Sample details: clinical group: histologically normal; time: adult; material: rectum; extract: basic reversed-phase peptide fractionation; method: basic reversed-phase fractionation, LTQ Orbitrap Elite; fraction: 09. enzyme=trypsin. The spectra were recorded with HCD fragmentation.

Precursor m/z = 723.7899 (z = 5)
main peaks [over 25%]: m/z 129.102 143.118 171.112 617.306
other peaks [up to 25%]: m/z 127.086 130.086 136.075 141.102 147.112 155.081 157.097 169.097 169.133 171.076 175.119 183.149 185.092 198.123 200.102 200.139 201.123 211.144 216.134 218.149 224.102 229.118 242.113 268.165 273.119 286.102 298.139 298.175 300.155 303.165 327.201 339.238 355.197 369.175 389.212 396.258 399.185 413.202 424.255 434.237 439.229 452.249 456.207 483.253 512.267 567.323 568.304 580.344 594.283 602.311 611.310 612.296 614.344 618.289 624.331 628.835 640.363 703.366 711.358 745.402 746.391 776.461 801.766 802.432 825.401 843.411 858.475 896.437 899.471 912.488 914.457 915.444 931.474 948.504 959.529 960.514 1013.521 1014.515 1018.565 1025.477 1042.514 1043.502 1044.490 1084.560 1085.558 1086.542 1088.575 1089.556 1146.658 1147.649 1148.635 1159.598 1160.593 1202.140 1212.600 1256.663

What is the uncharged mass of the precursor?
3613.913 Da, found by subtracting 1.00728 from the m/z and multiplying the difference by 5.

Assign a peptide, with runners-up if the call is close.
AVESSKPLSNAQPSGPLKPVGN(deam)AKPAETLKPMGNAK
Confidence in the match: 0.98
Other candidates: -

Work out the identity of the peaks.
int. GP-28: 127.09
y1-18: 129.10
y1-17: 130.09
int. PA-28: 141.10
a2: 143.12
y1: 147.11
int. GP: 155.08
int. VG: 157.10
int. PA: 169.10
b2: 171.11
int. PL-28: 183.15
int. PS: 185.09
int. SK-18: 198.12
int. AQ: 200.10
y2-18: 200.14
y2-17: 201.12
int. PL: 211.14
int. SK: 216.13
y2: 218.15
int. PSG-18: 224.10
int. VE: 229.12
int. PSG: 242.11
int. GPL: 268.17
int. SNA: 273.12
int. PAE: 298.14
int. PLS: 298.18
b3: 300.16
int. SSK: 303.17
int. KPL: 339.24
int. SGPL: 355.20
b4-18: 369.18
y4: 389.21
int. GPLK: 396.26
int. PAET: 399.19
int. PSGPL: 452.25
b5-18: 456.21
int. PLSNA: 483.25
int. PAETL: 512.27
int. PVGN(deam)AK: 568.30
int. PSGPLK: 580.34
b6: 602.31
int. PLSNAQ: 611.31
y6: 617.31
y12^2+: 628.84
int. PAETLK: 640.36
y7: 745.40
y24^3+: 801.77
y8: 858.48
b9: 899.47
y18^2+: 912.49
y9: 959.53
b10: 1013.52
b11: 1084.56
b11 isotope: 1085.56
y10: 1088.58
y11: 1159.60
y11 isotope: 1160.59
y24^2+: 1202.14
y12: 1256.66

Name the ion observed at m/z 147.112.
It is y1 at m/z 147.112: the last residue (K), charge 1+.

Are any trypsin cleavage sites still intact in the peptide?
None present.

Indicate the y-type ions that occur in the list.
y1, y2, y4, y6, y7, y8, y9, y10, y11, y12, y18 and y24.